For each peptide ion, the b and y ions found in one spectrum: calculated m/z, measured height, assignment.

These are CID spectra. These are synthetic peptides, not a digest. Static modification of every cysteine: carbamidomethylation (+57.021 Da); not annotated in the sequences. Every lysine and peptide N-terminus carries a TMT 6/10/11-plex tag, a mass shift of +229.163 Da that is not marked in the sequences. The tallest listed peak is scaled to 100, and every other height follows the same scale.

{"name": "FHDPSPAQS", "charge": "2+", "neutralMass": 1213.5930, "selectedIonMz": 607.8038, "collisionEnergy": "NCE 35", "peaks": [[234.108, 4, "y2"], [377.239, 1, "b1"], [402.198, 18, "y4"], [407.208, 3, "b5^2"], [455.735, 1, "b6^2"], [489.230, 2, "y5"], [491.253, 22, "b7^2"], [514.298, 8, "b2"], [555.282, 100, "b8^2"], [586.283, 25, "y6"], [629.324, 24, "b3"], [701.310, 4, "y7"], [726.377, 2, "b4"], [813.409, 28, "b5"], [838.369, 3, "y8"], [981.499, 9, "b7"]]}

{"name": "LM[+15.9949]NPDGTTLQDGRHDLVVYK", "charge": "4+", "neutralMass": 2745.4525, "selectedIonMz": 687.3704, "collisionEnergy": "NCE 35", "peaks": [[270.173, 3, "y2^2"], [319.707, 2, "y3^2"], [343.254, 1, "b1"], [368.220, 1, "y7^3"], [369.242, 1, "y4^2"], [376.276, 20, "y1"], [477.603, 2, "y10^3"], [483.297, 1, "y6^2"], [490.290, 3, "b2"], [520.289, 10, "y11^3"], [539.339, 56, "y2"], [551.827, 2, "y7^2"], [557.984, 5, "y12^3"], [591.667, 6, "y13^3"], [604.333, 13, "b3"], [625.349, 4, "y14^3"], [629.877, 6, "y8^2"], [632.974, 69, "b15^3"], [638.407, 52, "y3"], [644.356, 18, "y15^3"], [658.388, 16, "y9^2"], [670.669, 100, "b16^3"], [701.385, 3, "b4"], [703.691, 40, "b17^3"], [715.050, 11, "y17^3"], [736.714, 61, "b18^3"], [737.476, 45, "y4"], [753.064, 4, "y18^3"], [779.931, 25, "y11^2"], [791.069, 4, "b19^3"], [802.076, 2, "y19^3"], [816.412, 10, "b5"], [822.914, 6, "b13^2"], [836.473, 12, "y12^2"], [850.560, 6, "y5"], [873.434, 5, "b6"], [886.996, 14, "y13^2"], [891.444, 4, "b14^2"], [937.520, 2, "y14^2"], [948.957, 6, "b15^2"], [965.587, 4, "y6"], [974.481, 4, "b7"], [1005.499, 6, "b16^2"], [1023.544, 1, "y16^2"], [1055.033, 4, "b17^2"], [1075.529, 2, "b8"], [1104.568, 2, "b18^2"], [1188.613, 1, "b9"]]}

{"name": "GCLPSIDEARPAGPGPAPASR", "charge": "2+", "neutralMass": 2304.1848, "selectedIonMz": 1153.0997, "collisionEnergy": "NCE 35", "peaks": [[430.241, 2, "y4"], [447.222, 9, "b2"], [489.262, 1, "y11^2"], [560.306, 16, "b3"], [598.331, 2, "y6"], [602.831, 6, "y13^2"], [667.352, 5, "y14^2"], [744.391, 5, "b5"], [752.405, 7, "y8"], [809.426, 8, "y9"], [824.924, 2, "y17^2"], [825.927, 1, "b14^2"], [857.475, 7, "b6"], [873.450, 14, "y18^2"], [880.464, 4, "y10"], [902.964, 4, "b16^2"], [929.992, 5, "y19^2"], [938.483, 2, "b17^2"], [972.502, 100, "b7"], [977.516, 34, "y11"], [987.009, 1, "b18^2"], [1010.007, 4, "y20^2"], [1022.528, 9, "b19^2"], [1066.044, 15, "b20^2"], [1101.545, 26, "b8"], [1172.582, 4, "b9"], [1204.655, 19, "y13"], [1328.683, 19, "b10"], [1333.697, 54, "y14"], [1448.724, 6, "y15"], [1496.773, 6, "b12"], [1553.794, 4, "b13"], [1650.847, 5, "b14"], [1707.869, 4, "b15"], [1745.893, 6, "y18"], [1858.977, 4, "y19"], [1875.958, 6, "b17"]]}

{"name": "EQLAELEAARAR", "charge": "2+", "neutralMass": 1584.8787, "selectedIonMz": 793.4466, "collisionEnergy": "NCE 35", "peaks": [[246.156, 8, "y2"], [359.213, 33, "b1"], [402.257, 5, "y3"], [458.254, 3, "y8^2"], [473.294, 42, "y4"], [487.271, 45, "b2"], [493.773, 3, "y9^2"], [544.331, 85, "y5"], [550.315, 8, "y10^2"], [600.355, 42, "b3"], [614.344, 92, "y11^2"], [671.393, 98, "b4"], [673.374, 9, "y6"], [706.391, 77, "b11^2"], [786.458, 48, "y7"], [800.435, 67, "b5"], [913.519, 29, "b6"], [915.501, 23, "y8"], [986.538, 20, "y9"], [1042.562, 100, "b7"], [1099.622, 12, "y10"], [1113.599, 39, "b8"], [1184.636, 9, "b9"], [1227.680, 27, "y11"], [1340.737, 17, "b10"], [1411.774, 44, "b11"]]}

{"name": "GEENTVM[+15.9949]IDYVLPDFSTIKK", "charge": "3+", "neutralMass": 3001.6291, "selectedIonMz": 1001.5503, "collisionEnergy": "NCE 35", "peaks": [[376.276, 19, "y1"], [416.234, 4, "b2"], [517.852, 4, "y5^2"], [545.277, 4, "b3"], [591.387, 41, "y6^2"], [659.320, 7, "b4"], [697.426, 52, "y8^2"], [733.534, 15, "y2"], [753.968, 22, "y9^2"], [760.367, 15, "b5"], [803.503, 11, "y10^2"], [846.618, 7, "y3"], [859.436, 48, "b6"], [885.034, 41, "y11^2"], [942.548, 15, "y12^2"], [947.665, 11, "y4"], [1006.471, 11, "b7"], [1034.697, 11, "y5"], [1072.608, 4, "y14^2"], [1119.555, 7, "b8"], [1181.766, 7, "y6"], [1229.687, 4, "y17^2"], [1234.582, 26, "b9"], [1296.793, 4, "y7"], [1314.188, 11, "b19^2"], [1393.846, 100, "y8"], [1397.646, 7, "b10"], [1496.714, 7, "b11"], [1506.930, 15, "y9"], [1609.798, 15, "b12"], [1821.878, 4, "b14"]]}

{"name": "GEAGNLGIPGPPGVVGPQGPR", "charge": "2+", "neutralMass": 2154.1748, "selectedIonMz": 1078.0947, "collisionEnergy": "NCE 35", "peaks": [[416.234, 4, "b2"], [487.271, 3, "b3"], [544.293, 2, "b4"], [554.305, 2, "y5"], [611.326, 5, "y6"], [658.336, 13, "b5"], [710.394, 3, "y7"], [771.420, 13, "b6"], [828.441, 56, "b7"], [866.484, 1, "y9"], [941.525, 76, "b8"], [963.537, 3, "y10"], [1038.578, 1, "b9"], [1060.590, 5, "y11"], [1095.600, 5, "b10"], [1117.611, 6, "y12"], [1214.664, 100, "y13"], [1327.748, 5, "y14"], [1384.770, 16, "y15"], [1445.795, 2, "b14"], [1497.854, 4, "y16"], [1544.863, 3, "b15"], [1611.897, 1, "y17"], [1668.918, 2, "y18"], [1739.955, 2, "y19"]]}

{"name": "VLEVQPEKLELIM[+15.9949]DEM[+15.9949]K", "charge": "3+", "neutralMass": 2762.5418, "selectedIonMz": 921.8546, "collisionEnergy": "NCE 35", "peaks": [[329.239, 10, "b1"], [376.276, 10, "y1"], [442.323, 10, "b2"], [523.311, 5, "y2"], [571.365, 29, "b3"], [652.354, 33, "y3"], [670.434, 19, "b4"], [691.426, 19, "b8^2"], [747.968, 24, "b9^2"], [767.381, 10, "y4"], [798.492, 43, "b5"], [812.490, 76, "b10^2"], [869.032, 100, "b11^2"], [870.488, 24, "y10^2"], [925.574, 14, "b12^2"], [983.536, 33, "y12^2"], [999.091, 14, "b13^2"], [1024.588, 52, "b7"], [1027.500, 10, "y6"], [1047.565, 10, "y13^2"], [1056.605, 71, "b14^2"], [1097.099, 19, "y14^2"], [1121.126, 24, "b15^2"], [1140.584, 14, "y7"], [1161.620, 10, "y15^2"], [1194.644, 5, "b16^2"], [1218.162, 29, "y16^2"], [1269.627, 5, "y8"]]}